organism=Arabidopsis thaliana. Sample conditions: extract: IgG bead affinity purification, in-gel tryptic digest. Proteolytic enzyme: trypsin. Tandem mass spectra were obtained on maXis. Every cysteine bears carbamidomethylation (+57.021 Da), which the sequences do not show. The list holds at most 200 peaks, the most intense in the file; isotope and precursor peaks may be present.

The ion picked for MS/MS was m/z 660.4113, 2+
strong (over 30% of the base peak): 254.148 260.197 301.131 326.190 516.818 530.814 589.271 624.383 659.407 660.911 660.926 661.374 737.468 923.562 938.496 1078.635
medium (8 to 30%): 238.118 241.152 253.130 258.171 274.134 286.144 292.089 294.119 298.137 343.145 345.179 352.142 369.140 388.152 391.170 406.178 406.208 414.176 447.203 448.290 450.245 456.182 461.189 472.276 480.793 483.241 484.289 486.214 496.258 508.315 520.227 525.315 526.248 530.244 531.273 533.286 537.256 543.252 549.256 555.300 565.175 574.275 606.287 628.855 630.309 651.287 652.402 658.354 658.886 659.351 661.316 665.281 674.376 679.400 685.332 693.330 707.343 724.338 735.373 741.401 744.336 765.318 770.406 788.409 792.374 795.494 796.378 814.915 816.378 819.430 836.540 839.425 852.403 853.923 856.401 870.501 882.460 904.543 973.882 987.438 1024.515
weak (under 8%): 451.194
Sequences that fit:
1. KLNQVLVQHIK (0.98)
Mods: none
Formula: C60H106N18O15
Calculated mass: 1318.8085 Da
Precursor error: -0.3 ppm
Matched intensity: 14%
Backbone bonds with an ion: 7 of 10
Residues the ladder does not order: K1-L2, N3-Q4, I10-K11
Ion assignments: 1078.635 [y(9)], 923.562 [b(8)], 530.814 [b(9) 2+], 260.197 [y(2)], 624.383 [y(5)], 737.468 [y(6)], 836.540 [y(7)], 525.315 [y(4)], 484.289 [b(4)]